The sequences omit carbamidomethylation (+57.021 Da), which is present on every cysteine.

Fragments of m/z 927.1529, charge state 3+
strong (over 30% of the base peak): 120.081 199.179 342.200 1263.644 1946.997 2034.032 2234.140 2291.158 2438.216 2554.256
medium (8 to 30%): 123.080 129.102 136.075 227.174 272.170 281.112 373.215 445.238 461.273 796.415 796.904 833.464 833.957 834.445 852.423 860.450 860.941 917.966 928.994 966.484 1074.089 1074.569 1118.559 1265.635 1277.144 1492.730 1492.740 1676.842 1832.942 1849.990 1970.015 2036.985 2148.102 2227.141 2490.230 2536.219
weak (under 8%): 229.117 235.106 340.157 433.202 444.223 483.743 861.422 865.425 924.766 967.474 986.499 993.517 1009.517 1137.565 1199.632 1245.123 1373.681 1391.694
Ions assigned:
m/z 272.170: y2 +PR
m/z 373.215: y3 +T
m/z 966.484: y8
m/z 483.743: y8^2
m/z 1263.644: y11 +PTV
m/z 1391.694: y12 +Q
m/z 1492.740: y13 +T
m/z 796.415: y14^2 +V
m/z 860.450: y15^2 +Q
m/z 1832.942: y16 +L
m/z 1946.997: y17 +N
m/z 2034.032: y18 +S
m/z 1074.089: y19^2 +L
m/z 2234.140: y20 +S
m/z 2291.158: y21 +G
m/z 2438.216: y22 +F
m/z 1277.144: y23^2 +D
m/z 227.174: b2 +LL
m/z 342.200: b3 +D
m/z 1373.681: y12-18
m/z 1137.565: y21-17^2
m/z 2536.219: y23-17
m/z 2490.230: b23-18
m/z 199.179: a2
m/z 229.117: internal-LD
m/z 433.202: internal-LDFG
m/z 120.081: F immonium
First choice: LLDFGSLSNLQVTQPTVGM[+15.9949]NFKTPR (prob. 99%)
Elemental formula: C123H199N33O38S
Calculated mass: 2778.4375 Da
Mass error: -0.2 ppm
Matched intensity: 61%
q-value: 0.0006
Residues the ladder does not order: P15-V17, G18-K22, P24-R25

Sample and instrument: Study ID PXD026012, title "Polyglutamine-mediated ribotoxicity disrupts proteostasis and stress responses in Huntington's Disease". Species listed for the study: Homo sapiens and Mus musculus. The study asks how polyglutamine-expanded huntingtin disrupts translation, leading to ribosome pausing, collisions and eIF5A depletion in Huntington's disease models. Proteomics was done on isolated polysomes, including RNase-digested polysomes, and on detergent-resistant aggregate fractions from HD mouse brain and cultured cells. The sample: method: HCD, Orbitrap MS/MS peak list (MaxQuant). Proteolysis: trypsin. Where isotope peaks gave a fragment's charge, it was converted to its singly charged m/z.